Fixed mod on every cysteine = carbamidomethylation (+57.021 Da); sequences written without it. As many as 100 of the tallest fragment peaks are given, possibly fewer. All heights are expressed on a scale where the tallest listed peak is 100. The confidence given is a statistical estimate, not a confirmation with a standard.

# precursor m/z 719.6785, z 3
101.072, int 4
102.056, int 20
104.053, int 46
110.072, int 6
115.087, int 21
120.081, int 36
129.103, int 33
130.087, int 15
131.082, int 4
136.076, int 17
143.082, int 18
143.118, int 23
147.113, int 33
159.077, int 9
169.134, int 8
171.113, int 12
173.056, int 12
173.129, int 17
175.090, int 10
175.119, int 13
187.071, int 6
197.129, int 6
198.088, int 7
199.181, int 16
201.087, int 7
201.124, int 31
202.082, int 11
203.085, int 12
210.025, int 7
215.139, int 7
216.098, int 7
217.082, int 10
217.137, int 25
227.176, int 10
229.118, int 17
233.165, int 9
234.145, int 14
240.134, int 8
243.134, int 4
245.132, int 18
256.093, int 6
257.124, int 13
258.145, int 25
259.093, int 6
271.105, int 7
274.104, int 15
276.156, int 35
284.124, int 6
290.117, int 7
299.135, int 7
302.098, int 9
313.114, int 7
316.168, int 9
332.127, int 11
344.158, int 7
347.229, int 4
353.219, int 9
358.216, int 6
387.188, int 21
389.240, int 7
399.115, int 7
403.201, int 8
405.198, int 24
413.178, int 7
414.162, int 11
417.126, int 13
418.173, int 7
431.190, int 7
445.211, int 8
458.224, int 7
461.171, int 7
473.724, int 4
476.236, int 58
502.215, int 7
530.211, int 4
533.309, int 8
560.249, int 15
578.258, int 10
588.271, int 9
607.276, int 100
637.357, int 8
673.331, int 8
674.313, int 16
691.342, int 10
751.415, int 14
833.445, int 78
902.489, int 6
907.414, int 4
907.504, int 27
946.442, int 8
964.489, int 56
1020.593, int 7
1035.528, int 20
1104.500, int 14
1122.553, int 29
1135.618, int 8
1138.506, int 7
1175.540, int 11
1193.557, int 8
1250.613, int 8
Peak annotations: y1 +K = 147.113, y2 +E = 276.156, y3 +E = 405.198, y4 +A = 476.236, y5 +M = 607.276, y7 +LI = 833.445, y8 +M = 964.489, y9 +A = 1035.528, y10 +S = 1122.553, y12 +GA = 1250.613, b2 +AA = 143.082, b3 +N = 257.124, b4 +S = 344.158, b5 +S = 431.190, b6 +F = 578.258, b7 +L = 691.342, b9 +TD = 907.414, y1-H2O = 129.103, y1-NH3 = 130.087, y2-H2O = 258.145, y3-H2O = 387.188, y4-H2O = 458.224, b5-H2O = 413.178, b5-NH3 = 414.162, b6-H2O = 560.249, b7-H2O = 673.331, b7-NH3 = 674.313, b12-H2O = 1104.500, b13-H2O = 1175.540, a2 = 115.087, AS-CO internal = 131.082, AS internal = 159.077, DG internal = 173.056, AM-CO internal = 175.090, LT-H2O internal = 197.129, GAS-H2O internal = 198.088, LI-CO internal = 199.181, AE internal = 201.087, NS internal = 202.082, AM internal = 203.085, LT internal = 215.139, GAS internal = 216.098, TD internal = 217.082, ML-CO internal = 217.137, LI internal = 227.176, ML internal = 245.132, TDG-H2O internal = 256.093, EE internal = 259.093, TDG internal = 274.104, SAM internal = 290.117, AML internal = 316.168, MAE internal = 332.127, MLI internal = 358.216, SAML internal = 403.201, IMAE internal = 445.211, MAEE internal = 461.171, immonium E = 102.056, immonium M = 104.053, immonium F = 120.081
Candidate sequences: {"AANSSFLTDGASAMLIMAEEK": 0.99}
Formula: C91H149N23O33S2 | Precursor mass error: +0.3 ppm | Explained intensity: 73% | Protein match: Trifunctional enzyme subunit beta, mitochondrial (HADHB, P55084) | Protein positions: 305-325

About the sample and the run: The material is from Homo sapiens. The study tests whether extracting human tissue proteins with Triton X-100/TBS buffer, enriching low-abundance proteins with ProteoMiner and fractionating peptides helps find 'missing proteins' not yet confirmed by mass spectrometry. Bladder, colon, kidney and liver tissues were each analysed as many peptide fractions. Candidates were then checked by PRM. Sample details: material: kidney tissue; method: LC-MS/MS, Q Exactive HF. Fragmentation mode: HCD.